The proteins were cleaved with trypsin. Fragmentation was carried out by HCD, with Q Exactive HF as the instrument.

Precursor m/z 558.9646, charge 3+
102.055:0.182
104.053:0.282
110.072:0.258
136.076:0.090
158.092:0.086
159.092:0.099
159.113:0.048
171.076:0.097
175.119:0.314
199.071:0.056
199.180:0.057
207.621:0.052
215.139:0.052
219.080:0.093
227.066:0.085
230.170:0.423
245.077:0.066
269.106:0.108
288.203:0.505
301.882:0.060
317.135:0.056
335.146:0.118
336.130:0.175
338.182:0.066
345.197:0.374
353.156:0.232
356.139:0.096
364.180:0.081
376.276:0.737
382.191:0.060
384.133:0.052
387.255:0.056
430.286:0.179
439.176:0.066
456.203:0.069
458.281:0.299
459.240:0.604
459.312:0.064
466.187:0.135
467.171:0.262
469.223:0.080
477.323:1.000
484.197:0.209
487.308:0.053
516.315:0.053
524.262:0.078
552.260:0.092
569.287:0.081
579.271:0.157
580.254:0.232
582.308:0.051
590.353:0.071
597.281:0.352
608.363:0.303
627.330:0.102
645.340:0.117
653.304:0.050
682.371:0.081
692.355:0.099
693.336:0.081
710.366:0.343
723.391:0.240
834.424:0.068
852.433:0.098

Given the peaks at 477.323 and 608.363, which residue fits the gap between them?
The gap equals 131.040 and corresponds to methionine (M), which has a residue mass of 131.040.

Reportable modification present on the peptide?
Yes. To report: a TMT 6/10/11-plex tag on K12.

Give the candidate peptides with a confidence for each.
{"QSHMLLIEDMTK(tmt)": "99%"}

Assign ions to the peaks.
  477.32 y2
  376.28 y1
  230.17 whole tag
  597.28 b5
  710.37 b6
  608.36 y3
  104.05 imm(M)
  467.17 b4-NH3
  110.07 imm(H)
  723.39 y4
  353.16 b3
  580.25 b5-NH3
  484.20 b4
  102.06 imm(E)
  336.13 b3-NH3
  579.27 b5-H2O
  466.19 b4-H2O
  335.15 b3-H2O
  269.11 internal-HM
  692.36 b6-H2O
  852.43 y5
  356.14 internal-SHM
  227.07 internal-ED-H2O
  569.29 a5
  693.34 b6-NH3
  682.37 a6
  469.22 internal-SHML
  590.35 y3-H2O
  456.20 a4
  834.42 y5-H2O
  245.08 internal-ED
  459.31 y2-H2O
  382.19 internal-HML
  199.07 b2-NH3